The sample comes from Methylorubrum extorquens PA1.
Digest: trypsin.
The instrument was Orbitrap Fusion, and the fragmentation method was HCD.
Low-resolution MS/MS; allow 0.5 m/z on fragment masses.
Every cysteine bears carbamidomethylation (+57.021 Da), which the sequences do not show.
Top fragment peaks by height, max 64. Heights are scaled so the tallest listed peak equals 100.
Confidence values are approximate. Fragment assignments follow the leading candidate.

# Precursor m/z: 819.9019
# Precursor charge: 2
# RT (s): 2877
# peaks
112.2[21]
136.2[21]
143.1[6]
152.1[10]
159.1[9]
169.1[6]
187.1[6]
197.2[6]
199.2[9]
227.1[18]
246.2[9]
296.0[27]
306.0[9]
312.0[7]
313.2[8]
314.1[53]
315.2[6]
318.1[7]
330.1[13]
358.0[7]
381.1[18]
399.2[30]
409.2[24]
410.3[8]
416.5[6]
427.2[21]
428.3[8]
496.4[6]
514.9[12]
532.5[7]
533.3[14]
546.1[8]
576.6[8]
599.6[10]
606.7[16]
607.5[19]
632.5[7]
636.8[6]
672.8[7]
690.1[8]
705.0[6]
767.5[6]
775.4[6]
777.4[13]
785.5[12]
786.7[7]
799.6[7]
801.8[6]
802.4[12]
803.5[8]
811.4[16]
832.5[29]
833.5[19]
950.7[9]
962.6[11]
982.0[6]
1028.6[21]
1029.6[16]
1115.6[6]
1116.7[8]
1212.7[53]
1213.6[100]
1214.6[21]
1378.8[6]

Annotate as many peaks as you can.
246.2 y2; 533.3 y5; 832.5 y8; 1028.6 y10; 514.9 y10++; 1115.6 y11; 1212.7 y12; 227.1 b2; 314.1 b3; 427.2 b4; 296.0 b3-H2O; 409.2 b4-H2O; 199.2 a2; 496.4 a5; 410.3 b4-H2O 13C; 428.3 b4 13C; 833.5 y8 13C; 1029.6 y10 13C

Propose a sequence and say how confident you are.
PESLPSPVPSDAESAR
Assignment confidence: high

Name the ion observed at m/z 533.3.
Ion: y5. m/z: 533.3. Corresponds to the last 5 residues (AESAR), charge 1+.

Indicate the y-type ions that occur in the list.
y2, y5, y8, y10, y11 and y12.

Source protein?
histidine kinase (KEC54_22770, A0AAX3WCC5), residues 2 to 17 (not unique: other genes encoding it, 1).

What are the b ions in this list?
b2, b3 and b4.